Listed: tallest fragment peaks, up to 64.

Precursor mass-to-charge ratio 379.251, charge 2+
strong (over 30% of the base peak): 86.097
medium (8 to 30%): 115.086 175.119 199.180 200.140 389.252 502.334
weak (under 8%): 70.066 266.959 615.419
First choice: AAIITIR
ID confidence: confident, 99%
Also possible: none
Chemical formula: C34H64N10O9; Calculated mass: 756.4858 Da; Intensity explained: 86%; Bond coverage: 4 of 6; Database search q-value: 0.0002; Observed mass: 756.487 Da; Residues whose order the peaks leave open: T5-I6
Peak annotations: imm. L/I = 86.10, a2 = 115.09, y1 = 175.12, y3 = 389.25, y4 = 502.33, y5 = 615.42

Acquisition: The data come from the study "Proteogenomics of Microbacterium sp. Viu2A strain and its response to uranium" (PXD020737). Material from Microbacterium sp. was analysed. Recorded for this sample: strain: Viu2A. Digest: trypsin. The spectra were recorded on Q Exactive HF.